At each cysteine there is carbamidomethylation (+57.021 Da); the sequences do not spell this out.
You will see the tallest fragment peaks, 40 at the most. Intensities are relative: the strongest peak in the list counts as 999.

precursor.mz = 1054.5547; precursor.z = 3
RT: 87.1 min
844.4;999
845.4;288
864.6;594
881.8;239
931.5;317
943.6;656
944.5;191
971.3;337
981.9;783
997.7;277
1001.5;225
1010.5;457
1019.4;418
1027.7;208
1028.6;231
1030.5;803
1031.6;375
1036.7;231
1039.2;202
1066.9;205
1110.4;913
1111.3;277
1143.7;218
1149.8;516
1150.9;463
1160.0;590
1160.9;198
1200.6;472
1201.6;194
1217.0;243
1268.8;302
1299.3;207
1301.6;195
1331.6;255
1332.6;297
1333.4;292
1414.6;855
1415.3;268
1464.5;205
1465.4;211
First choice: KVPEPEAIPPNILSYLVTGISVN(deam)CAYTSK
Reliability: probable
PTMs: deamidation on N23
Chemical formula: C143H229N33O45S
Precursor mass error: +1.8 ppm
Intensity explained: 66%
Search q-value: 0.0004
Protein: Plasma membrane calcium-transporting ATPase 1 (Atp2b1, G5E829)
Fragment annotation: {"y7": 844.4, "b21²⁺": 1110.4, "b26²⁺": 1414.6, "y9": 1030.5, "b18²⁺": 981.9, "y8": 943.6, "b8": 864.6, "b22²⁺": 1160.0, "y21²⁺": 1149.8, "y11": 1200.6, "b19²⁺": 1010.5, "y9+i": 1031.6, "b17²⁺": 931.5, "b12-NH3": 1268.8, "y7+i": 845.4, "b16²⁺": 881.8, "y10": 1143.7, "b20²⁺": 1066.9, "y12": 1301.6, "y11+i": 1201.6}

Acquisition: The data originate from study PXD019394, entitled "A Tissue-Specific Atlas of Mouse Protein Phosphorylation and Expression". The sample was prepared from Mus musculus. Sample conditions: run type: fraction series; material: brain; extract: whole proteome, in-gel tryptic digest; fraction: 4. Peptides were generated by digestion with trypsin. Recorded with CID fragmentation (instrument: LTQ Orbitrap). Fragment m/z values are accurate only to about 0.5.